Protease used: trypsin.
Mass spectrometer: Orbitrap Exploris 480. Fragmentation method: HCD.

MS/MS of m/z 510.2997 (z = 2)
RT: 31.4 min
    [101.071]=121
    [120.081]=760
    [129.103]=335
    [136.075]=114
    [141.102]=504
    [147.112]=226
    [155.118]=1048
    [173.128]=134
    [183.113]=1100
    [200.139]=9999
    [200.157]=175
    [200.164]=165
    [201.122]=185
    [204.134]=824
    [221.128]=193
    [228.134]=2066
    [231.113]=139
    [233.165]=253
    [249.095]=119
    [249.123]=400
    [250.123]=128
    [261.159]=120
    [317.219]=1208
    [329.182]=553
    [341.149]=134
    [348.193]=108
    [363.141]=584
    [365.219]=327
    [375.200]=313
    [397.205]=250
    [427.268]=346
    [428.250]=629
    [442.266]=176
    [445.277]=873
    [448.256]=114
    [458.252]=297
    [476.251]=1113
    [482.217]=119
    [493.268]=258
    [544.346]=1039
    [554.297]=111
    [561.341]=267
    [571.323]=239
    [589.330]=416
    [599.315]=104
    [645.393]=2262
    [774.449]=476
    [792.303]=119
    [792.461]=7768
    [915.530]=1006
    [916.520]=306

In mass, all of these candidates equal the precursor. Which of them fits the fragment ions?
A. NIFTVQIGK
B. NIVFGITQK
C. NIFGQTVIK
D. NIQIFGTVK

(A)

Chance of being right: 99%
Marked peaks: 200.14 a2, 792.46 y7, 645.39 y6, 228.13 b2, 317.22 y3, 476.25 b4, 183.11 internal-TV-H2O, 544.35 y5, 445.28 y4, 204.13 y2, 120.08 imm(F), 428.25 y4-NH3, 329.18 internal-TVQ, 774.45 y7-H2O, 249.12 internal-FT, 427.27 y4-H2O, 129.10 y1-H2O, 375.20 b3, 233.17 internal-IF-CO, 147.11 y1, 221.13 internal-FT-CO, 201.12 internal-TV, 442.27 internal-TVQI, 231.11 internal-FT-H2O, 173.13 internal-TV-CO, 101.07 imm(Q), 261.16 internal-IF, 448.26 a4, 348.19 internal-FTV